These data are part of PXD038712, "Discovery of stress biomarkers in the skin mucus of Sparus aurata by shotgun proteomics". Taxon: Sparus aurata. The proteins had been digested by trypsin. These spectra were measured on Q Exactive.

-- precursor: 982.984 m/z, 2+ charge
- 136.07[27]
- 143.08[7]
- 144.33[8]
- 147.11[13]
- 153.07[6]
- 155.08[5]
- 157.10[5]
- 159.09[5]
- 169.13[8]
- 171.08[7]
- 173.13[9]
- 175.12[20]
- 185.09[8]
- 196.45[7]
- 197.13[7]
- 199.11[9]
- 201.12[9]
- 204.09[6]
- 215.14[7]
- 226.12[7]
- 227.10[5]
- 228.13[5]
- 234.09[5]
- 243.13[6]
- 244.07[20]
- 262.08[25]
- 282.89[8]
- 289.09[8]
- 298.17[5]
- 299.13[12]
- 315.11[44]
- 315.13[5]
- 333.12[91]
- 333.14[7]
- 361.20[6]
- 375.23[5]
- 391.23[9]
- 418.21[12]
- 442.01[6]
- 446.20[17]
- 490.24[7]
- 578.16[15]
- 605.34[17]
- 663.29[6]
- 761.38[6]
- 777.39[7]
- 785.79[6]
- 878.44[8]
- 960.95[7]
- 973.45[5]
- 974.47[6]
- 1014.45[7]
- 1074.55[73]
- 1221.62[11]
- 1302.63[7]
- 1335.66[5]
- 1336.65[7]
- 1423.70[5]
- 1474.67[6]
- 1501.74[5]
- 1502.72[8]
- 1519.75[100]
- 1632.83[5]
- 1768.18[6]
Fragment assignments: y1 = 175.12 | y3 = 375.23 | y5 = 605.34 | y7 = 777.39 | y8 = 878.44 | y10 = 1074.55 | y11 = 1221.62 | y12 = 1335.66 | y14 = 1519.75 | y15 = 1632.83 | b2 = 262.08 | b3 = 333.12 | b4 = 446.20 | y14-H2O = 1501.74 | y14-NH3 = 1502.72 | b2-H2O = 244.07 | b3-H2O = 315.11 | a2 = 234.09 | a4 = 418.21 | precursor-NH3 2+ = 974.47 | internal PS-CO = 157.10 | internal PV-CO = 169.13 | internal VT-CO = 173.13 | internal PS = 185.09 | internal PV = 197.13 | internal VT = 201.12 | internal LPS = 298.17 | internal PSN = 299.13 | y12 isotope = 1336.65
Likeliest peptide: C(+57.02)TALPSNFPVTGDMVSLR, 99%
PTMs: carbamidomethylation on C1
Molecular formula: C84H137N23O27S2
Bond coverage: 11 of 17
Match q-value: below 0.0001
Order not shown by the fragments: C1-T2, P5-S6, P9-V10, G12-D13, M14-V15, S16-L17